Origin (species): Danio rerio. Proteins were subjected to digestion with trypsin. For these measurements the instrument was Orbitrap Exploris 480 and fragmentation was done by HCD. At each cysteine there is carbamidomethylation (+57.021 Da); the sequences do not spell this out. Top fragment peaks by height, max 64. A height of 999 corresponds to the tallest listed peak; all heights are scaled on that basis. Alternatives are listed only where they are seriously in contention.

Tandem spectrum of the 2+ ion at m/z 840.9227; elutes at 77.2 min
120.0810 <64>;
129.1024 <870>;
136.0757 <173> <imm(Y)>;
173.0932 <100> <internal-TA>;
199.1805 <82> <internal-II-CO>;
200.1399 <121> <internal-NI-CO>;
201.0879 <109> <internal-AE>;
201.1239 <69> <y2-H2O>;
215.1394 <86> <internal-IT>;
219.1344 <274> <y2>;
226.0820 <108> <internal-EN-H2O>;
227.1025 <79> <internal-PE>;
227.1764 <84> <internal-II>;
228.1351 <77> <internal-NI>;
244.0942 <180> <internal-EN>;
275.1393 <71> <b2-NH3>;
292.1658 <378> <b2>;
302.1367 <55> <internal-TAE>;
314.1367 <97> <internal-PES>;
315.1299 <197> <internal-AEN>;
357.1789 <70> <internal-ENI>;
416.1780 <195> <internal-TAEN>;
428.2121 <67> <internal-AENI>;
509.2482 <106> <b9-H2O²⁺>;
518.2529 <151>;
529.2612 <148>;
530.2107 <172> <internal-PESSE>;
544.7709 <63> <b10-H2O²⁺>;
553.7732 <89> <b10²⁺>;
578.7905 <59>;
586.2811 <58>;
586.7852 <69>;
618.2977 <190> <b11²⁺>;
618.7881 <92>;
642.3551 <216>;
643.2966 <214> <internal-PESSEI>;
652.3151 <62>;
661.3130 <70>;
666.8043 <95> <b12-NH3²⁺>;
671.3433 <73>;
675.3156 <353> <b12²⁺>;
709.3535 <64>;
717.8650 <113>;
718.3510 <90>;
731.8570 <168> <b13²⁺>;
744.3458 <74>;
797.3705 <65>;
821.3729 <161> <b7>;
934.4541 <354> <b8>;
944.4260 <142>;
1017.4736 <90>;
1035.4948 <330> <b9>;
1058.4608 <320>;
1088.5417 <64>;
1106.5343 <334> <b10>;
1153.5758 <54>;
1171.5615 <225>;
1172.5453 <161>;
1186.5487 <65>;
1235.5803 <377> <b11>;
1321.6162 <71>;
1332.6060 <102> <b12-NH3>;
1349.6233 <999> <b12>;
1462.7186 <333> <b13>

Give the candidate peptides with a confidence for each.
YKPESSEITAENIIS (99%)

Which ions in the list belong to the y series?
y2.